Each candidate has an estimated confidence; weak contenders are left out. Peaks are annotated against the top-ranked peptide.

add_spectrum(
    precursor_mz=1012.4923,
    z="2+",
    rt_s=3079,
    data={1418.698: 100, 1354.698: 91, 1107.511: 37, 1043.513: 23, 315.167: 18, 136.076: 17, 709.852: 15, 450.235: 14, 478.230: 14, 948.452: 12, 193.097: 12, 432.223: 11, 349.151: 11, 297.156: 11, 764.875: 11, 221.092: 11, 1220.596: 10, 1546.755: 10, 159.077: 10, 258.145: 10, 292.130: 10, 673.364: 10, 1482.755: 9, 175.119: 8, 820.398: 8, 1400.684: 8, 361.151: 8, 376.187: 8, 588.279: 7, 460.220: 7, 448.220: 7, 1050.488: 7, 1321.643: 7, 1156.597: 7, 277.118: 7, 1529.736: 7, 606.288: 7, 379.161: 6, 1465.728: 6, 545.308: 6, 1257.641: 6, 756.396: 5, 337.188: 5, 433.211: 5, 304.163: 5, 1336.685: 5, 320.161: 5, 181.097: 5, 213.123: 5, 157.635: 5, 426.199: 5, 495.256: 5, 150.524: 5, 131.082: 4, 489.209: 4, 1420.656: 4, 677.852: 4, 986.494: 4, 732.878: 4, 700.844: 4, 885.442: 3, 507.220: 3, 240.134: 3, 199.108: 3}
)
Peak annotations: a2 (131.082) | imm. Y (136.076) | b2 (159.077) | y1 (175.119) | internal PT-H2O (181.097) | internal GY-CO (193.097) | internal PT (199.108) | internal GY (221.092) | b3-H2O (240.134) | b3 (258.145) | internal YQ (292.130) | b4-H2O (297.156) | y2 (304.163) | b4 (315.167) | internal VGY (320.161) | internal GYQ (349.151) | y3 (432.223) | internal VGYQ (448.220) | a5 (450.235) | b5-H2O (460.220) | b5 (478.230) | y4 (545.308) | b6-H2O (588.279) | b6 (606.288) | y6 (673.364) | y13-CH4SO++ (677.852) | y13-H2O++ (700.844) | y13++ (709.852) | y7-CH4SO (756.396) | y14-H2O++ (764.875) | y7 (820.398) | y8-CH4SO (885.442) | y9-CH4SO (986.494) | y10-CH4SO (1043.513) | y9 (1050.488) | y10 (1107.511) | y11-CH4SO (1156.597) | y11 (1220.596) | y12-CH4SO (1257.641) | y12 (1321.643) | y13-CH4SO (1354.698) | y13-H2O (1400.684) | y13 (1418.698) | y14-CH4SO (1482.755) | y14-NH3 (1529.736) | y14 (1546.755)
Peptide call: SAVGYQPTLGTEM[Oxidation]GALQER - 0.99
Modified residues: oxidation on M13; Residues whose order the peaks leave open: S1-A2, T11-E12, G14-A15

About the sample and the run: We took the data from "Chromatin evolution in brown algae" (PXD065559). Sample details: organism: Undaria pinnatifida; medium: Provasoli enriched seawater; extract: acid-extracted histones, in-gel trypsin digest; method: Orbitrap Astral, data-dependent acquisition. Protease used: trypsin. Fragmentation mode: HCD.